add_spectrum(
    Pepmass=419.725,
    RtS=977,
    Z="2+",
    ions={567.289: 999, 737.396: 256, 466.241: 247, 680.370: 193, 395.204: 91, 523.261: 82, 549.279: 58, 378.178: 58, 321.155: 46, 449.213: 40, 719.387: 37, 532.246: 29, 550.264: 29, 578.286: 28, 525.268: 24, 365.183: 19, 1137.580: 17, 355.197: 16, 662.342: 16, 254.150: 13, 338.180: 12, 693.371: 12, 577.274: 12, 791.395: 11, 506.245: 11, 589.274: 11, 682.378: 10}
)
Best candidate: TGITAGYR
P(correct): 0.99
Could also be: -
Mods: none
Molecular formula: C36H59N11O12
Explained intensity: 88%
Cleavages seen: 6 of 7
Source protein: Outer membrane protein beta-barrel domain-containing protein (BKM63_07515, A0A1J7CAI1)
Order not shown by the fragments: Y7-R8
Ions assigned: 254.15: b3-H2O, 321.16: y2-NH3, 338.18: y2, 355.20: b4-H2O, 378.18: y3-NH3, 395.20: y3, 449.21: y4-NH3, 466.24: y4, 549.28: y5-H2O, 550.26: y5-NH3, 567.29: y5, 680.37: y6, 719.39: y7-H2O, 737.40: y7

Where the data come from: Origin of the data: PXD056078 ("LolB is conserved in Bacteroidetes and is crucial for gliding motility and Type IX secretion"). Sample: Flavobacterium johnsoniae. The protein sample was treated with trypsin for digestion. Note that the instrument was timsTOF Pro.